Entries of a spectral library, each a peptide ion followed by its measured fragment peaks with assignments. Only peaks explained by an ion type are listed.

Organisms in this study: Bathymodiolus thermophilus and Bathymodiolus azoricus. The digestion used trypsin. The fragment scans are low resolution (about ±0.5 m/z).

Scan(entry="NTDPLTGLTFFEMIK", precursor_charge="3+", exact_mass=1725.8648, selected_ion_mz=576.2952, peaks=[(216.16, 33, "b2"), (391.34, 22, "y3"), (457.32, 83, "b9^2"), (520.34, 21, "y4"), (541.39, 56, "b5"), (542.33, 23, "b5 iso1"), (642.31, 27, "b6"), (667.48, 61, "y5"), (668.48, 27, "y5 iso1"), (690.12, 100, "y12-H2O^2"), (699.41, 68, "b7"), (790.94, 76, "b14^2"), (812.54, 55, "b8"), (814.49, 58, "y6"), (815.54, 31, "y6 iso1"), (913.55, 19, "b9"), (915.53, 38, "y7"), (916.55, 27, "y7 iso1")])
Match confidence: secure

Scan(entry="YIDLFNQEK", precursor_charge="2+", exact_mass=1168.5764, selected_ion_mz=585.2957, peaks=[(249.22, 34, "a2"), (277.22, 17, "b2"), (392.31, 18, "b3"), (404.29, 4, "y3"), (477.34, 9, "a4"), (505.36, 6, "b4"), (518.23, 13, "y4"), (519.41, 5, "y4 iso1"), (576.09, 13, "parent-H2O^2"), (624.45, 3, "a5"), (652.35, 5, "b5"), (665.37, 32, "y5"), (666.43, 9, "y5 iso1"), (778.54, 18, "y6"), (779.53, 5, "y6 iso1"), (893.52, 100, "y7")])
Match confidence: secure